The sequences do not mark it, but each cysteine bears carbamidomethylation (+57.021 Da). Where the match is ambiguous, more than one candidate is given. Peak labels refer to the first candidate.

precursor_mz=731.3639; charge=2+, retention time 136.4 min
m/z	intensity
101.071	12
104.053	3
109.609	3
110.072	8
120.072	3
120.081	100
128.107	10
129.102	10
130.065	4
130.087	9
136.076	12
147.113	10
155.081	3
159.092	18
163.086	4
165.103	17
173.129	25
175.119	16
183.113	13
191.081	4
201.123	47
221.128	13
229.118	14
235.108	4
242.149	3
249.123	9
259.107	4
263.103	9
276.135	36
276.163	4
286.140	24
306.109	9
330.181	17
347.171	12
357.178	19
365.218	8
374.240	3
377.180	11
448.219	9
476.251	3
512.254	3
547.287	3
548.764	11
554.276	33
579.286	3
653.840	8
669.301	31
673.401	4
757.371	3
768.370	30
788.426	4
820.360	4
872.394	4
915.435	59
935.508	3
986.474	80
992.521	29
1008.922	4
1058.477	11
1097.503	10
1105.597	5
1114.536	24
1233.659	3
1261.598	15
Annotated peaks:
120.081 → imm. F
986.474 → y8
915.435 → y7
201.123 → b2
276.135 → internal FQ
554.276 → y4
669.301 → y5
768.370 → y6
173.129 → a2
1114.536 → y9
330.181 → b3-18
175.119 → y1
1261.598 → y10
183.113 → b2-18
221.128 → internal TF-28
347.171 → internal FQA
101.071 → imm. Q
548.764 → y9-18(2+)
377.180 → internal TFQ
1097.503 → y9-17
448.219 → internal TFQA
263.103 → internal DF
249.123 → internal TF
276.163 → y2
235.108 → internal DF-28
476.251 → b4
104.053 → imm. M
547.287 → b5
Putative IDs:
1. VTFQAFVDFMTR, probability 0.99
Mods: none; Elemental formula: C68H100N16O18S; Calculated mass: 1460.7122 Da; Mass error: +0.7 ppm; Share of listed intensity explained: 69%; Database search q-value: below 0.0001; Neutral mass: 1460.713 Da

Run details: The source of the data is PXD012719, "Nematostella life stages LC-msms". The sample derives from Nematostella vectensis. The protease used was trypsin. Precursors were fragmented using HCD; instrument: Q Exactive.